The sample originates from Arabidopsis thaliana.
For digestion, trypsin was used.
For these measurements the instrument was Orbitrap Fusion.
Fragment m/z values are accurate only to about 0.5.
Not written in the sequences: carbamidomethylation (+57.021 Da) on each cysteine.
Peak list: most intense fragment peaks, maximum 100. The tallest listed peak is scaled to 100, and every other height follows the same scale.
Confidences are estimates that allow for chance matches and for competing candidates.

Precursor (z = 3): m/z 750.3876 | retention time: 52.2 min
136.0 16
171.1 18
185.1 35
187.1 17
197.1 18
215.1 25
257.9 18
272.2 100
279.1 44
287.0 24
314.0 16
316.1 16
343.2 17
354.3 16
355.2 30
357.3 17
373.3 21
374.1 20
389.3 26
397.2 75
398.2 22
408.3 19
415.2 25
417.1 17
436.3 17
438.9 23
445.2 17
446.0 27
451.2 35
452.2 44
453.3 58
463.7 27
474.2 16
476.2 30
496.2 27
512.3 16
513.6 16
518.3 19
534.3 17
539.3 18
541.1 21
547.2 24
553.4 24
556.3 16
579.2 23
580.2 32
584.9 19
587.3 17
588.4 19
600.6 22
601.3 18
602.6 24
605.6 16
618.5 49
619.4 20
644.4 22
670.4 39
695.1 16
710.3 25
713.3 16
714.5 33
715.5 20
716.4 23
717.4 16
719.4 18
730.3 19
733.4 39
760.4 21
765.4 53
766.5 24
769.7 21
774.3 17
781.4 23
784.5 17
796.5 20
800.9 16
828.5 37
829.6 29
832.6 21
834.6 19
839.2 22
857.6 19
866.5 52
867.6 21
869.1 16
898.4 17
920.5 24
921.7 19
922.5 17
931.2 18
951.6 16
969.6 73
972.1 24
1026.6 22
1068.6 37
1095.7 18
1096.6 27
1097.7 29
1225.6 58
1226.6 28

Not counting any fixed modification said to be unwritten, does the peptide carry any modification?
No.

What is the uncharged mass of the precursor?
2248.141 Da, obtained as 3 × (m/z − 1.00728).

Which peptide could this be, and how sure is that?
1. LVCIDINPVETETFAASLTR	99%

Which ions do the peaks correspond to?
a2 at 185.1; b3-H2O at 355.2; b3 at 373.3; y3 at 389.3; y4 at 476.2; y6 at 618.5; y6 isotope at 619.4; b6 at 714.5; b6 isotope at 715.5; y7 at 765.4; y7 isotope at 766.5; b7 at 828.5; y8 at 866.5; y8 isotope at 867.6; b17^2+ at 931.2; y19^2+ at 1068.6; y10 at 1096.6; y11 at 1225.6; y11 isotope at 1226.6

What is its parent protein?
Proteinaceous RNase P 1, chloroplastic/mitochondrial (PRORP1, Q66GI4), residues 351 to 370.

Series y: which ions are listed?
y3, y4, y6, y7, y8, y10, y11 and y19.

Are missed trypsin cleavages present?
Missed sites: 0.

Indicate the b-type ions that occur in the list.
b3, b6, b7 and b17.